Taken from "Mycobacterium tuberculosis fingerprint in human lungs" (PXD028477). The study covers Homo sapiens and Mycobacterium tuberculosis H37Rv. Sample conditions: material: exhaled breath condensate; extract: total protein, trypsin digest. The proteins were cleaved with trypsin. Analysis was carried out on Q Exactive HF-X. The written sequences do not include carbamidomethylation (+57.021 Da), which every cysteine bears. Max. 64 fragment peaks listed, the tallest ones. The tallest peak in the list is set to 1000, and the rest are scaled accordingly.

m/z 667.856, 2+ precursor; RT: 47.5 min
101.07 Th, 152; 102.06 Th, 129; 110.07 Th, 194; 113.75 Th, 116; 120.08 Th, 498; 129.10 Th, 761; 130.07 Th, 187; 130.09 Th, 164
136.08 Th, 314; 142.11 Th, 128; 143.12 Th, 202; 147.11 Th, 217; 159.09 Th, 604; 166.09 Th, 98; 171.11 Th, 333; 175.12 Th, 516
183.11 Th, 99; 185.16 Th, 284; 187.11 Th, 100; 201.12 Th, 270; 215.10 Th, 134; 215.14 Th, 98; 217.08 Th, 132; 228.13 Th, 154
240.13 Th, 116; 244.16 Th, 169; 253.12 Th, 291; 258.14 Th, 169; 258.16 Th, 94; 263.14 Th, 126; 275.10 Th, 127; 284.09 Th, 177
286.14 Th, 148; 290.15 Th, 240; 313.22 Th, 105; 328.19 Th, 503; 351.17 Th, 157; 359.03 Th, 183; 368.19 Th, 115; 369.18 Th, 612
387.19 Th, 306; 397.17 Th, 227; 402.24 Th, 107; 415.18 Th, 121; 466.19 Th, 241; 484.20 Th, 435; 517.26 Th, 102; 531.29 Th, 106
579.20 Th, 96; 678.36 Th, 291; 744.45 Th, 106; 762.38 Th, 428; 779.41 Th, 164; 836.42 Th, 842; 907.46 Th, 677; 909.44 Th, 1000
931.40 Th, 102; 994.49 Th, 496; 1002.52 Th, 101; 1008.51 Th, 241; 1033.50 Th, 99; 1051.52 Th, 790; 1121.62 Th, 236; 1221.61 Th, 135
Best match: LGLGSAGTFENLR
Assignment confidence: 99%
Competing matches: -
Modifications: none
Elemental formula: C58H95N17O19
Bonds covered: 11 of 12
Observed mass: 1333.697 Da
Peak labels:
102.06 immonium E
120.08 immonium F
143.12 a2+
171.11 b2+
175.12 y1+
228.13 internal-GLG
240.13 internal-LGS-H2O
258.14 internal-LGS
402.24 y3+
517.26 y10-H2O++
531.29 y4+
678.36 y5+
762.38 y6-NH3+
779.41 y6+
836.42 y7+
907.46 y8+
994.49 y9+
1033.50 y10-H2O+
1051.52 y10+
1221.61 y12+